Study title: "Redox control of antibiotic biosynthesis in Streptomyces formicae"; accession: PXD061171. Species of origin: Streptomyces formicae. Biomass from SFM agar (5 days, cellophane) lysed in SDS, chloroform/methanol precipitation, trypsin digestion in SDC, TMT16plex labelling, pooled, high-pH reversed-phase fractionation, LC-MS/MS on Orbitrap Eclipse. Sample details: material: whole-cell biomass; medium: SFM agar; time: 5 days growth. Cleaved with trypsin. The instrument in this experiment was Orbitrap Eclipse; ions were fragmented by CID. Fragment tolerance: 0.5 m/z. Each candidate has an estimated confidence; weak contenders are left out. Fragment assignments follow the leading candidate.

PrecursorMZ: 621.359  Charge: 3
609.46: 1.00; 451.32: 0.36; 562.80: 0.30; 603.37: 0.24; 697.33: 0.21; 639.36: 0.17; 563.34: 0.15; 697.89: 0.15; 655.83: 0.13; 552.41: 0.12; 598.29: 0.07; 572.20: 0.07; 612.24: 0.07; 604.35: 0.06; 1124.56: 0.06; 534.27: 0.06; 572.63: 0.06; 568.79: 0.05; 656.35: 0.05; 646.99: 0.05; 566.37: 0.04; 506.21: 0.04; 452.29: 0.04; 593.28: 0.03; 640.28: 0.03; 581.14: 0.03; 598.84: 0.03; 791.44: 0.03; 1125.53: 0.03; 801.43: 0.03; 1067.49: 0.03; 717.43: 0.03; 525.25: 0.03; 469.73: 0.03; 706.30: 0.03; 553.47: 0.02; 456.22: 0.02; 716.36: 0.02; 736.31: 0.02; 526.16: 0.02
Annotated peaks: 451.32 = y_1; 452.29 = y_1 isotope; 469.73 = b_5++; 552.41 = y_2; 553.47 = y_2 isotope; 562.80 = b_7++; 603.37 = b_8-H2O++; 639.36 = y_3; 640.28 = y_3 isotope; 655.83 = b_9++; 697.33 = b_10-H2O++; 791.44 = b_4; 1067.49 = b_6; 1124.56 = b_7; 1125.53 = b_7 isotope
Rank 1: (tmtpro)-LMELFEGVSTK(tmtpro)
Confidence: firm, 99%
Modifications: a TMTpro tag on the N-terminus and a TMTpro tag on K11
Backbone bonds with an ion: 7 of 10
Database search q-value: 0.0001
Protein's organism: Streptomyces formicae
Observed mass: 1861.055 Da